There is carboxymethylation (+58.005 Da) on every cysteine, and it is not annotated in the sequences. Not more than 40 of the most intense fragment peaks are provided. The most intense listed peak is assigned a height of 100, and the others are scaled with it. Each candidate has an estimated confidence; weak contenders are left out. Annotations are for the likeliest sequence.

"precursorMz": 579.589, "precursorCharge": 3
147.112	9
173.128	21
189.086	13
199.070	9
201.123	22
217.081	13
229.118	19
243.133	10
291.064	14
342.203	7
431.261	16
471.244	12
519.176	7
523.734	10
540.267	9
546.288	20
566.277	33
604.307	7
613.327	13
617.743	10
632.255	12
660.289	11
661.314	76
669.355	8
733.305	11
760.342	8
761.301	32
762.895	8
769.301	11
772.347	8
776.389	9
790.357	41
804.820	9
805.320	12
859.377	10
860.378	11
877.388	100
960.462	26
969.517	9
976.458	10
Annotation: 147.112 [y1], 189.086 [internal-SE-CO], 199.070 [internal-SE-H2O], 201.123 [a2], 217.081 [internal-SE], 229.118 [b2], 243.133 [internal-EL], 291.064 [internal-EC], 342.203 [b3], 431.261 [y4], 471.244 [b4], 519.176 [internal-ECEV], 546.288 [y5], 632.255 [b5], 661.314 [y6], 733.305 [a6], 761.301 [b6], 772.347 [y7-H2O], 790.357 [y7], 859.377 [y8-H2O], 877.388 [y8], 976.458 [y9]
Leading candidate: VELECEVSEDDANVK
Confidence: 99%
Molecular formula: C70H113N17O32S | Calculated monoisotopic mass: 1735.7458 Da | Share of listed intensity explained: 68% | Bonds covered: 11 of 14 | Observed mass: 1735.745 Da

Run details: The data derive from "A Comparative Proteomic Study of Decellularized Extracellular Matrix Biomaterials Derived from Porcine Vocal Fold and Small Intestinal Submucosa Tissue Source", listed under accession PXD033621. Organism of origin: Sus scrofa. Recorded for this sample: material: vocal fold; treatment: decellularized. The proteins had been digested by trypsin. The instrument in this experiment was Orbitrap Fusion.